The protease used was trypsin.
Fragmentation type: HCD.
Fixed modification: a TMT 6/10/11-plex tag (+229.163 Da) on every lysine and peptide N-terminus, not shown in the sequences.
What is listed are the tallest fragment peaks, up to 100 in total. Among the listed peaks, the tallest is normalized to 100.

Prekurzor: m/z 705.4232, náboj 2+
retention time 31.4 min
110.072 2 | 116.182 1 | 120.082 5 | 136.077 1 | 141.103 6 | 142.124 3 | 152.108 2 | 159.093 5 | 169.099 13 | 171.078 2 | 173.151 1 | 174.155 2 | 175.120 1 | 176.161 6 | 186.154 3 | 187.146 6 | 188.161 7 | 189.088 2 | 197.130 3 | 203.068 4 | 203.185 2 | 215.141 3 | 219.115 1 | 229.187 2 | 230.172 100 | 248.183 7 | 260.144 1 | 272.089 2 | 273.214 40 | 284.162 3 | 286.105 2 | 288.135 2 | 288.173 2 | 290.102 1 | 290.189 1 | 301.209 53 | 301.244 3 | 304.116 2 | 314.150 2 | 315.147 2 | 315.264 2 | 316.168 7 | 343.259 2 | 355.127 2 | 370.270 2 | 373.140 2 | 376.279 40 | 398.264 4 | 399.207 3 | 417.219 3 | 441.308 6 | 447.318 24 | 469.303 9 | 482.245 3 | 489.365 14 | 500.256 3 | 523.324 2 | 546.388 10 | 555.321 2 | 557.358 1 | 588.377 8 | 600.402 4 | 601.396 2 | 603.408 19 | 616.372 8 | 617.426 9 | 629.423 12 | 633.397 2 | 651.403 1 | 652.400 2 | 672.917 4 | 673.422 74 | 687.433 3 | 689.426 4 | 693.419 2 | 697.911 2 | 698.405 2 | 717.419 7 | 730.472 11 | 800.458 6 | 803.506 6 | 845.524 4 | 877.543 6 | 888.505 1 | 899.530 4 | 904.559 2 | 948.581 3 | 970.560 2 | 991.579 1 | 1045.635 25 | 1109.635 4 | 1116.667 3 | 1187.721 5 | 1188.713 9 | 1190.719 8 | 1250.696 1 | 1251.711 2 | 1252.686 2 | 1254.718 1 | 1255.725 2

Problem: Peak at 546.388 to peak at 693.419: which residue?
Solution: Gap 147.031: methionine (M) with oxidation, residue mass 147.035.

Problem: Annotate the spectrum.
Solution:
y1 +K 376.28
y2 +A 447.32
y3 +V 546.39
y4 +M(+15.99) 693.42
y8 1109.64
y8++ 555.32
b1 +A 301.21
b2 +P 398.26
b3 +A 469.30
b4 +F 616.37
b5 +T 717.42
y4-CH4SO 629.42
y5-CH4SO 730.47
y6-CH4SO 877.54
y7-CH4SO 948.58
y8-CH4SO 1045.64
y8-CH4SO++ 523.32
b6-CH4SO 800.46
b7-CH4SO 899.53
b8-CH4SO 970.56
a1 273.21
a2 370.27
a3 441.31
a4 588.38
a5 689.43
parent-CH4SO++ 673.42
internal-PAF 316.17
internal-PAFT 417.22
immonium F 120.08
intact tag 230.17

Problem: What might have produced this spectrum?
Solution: APAFTM(+15.99)VAK
Estimated confidence: 99%

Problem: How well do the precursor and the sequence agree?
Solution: m/z (calc) = 705.4150; error = +11.7 ppm.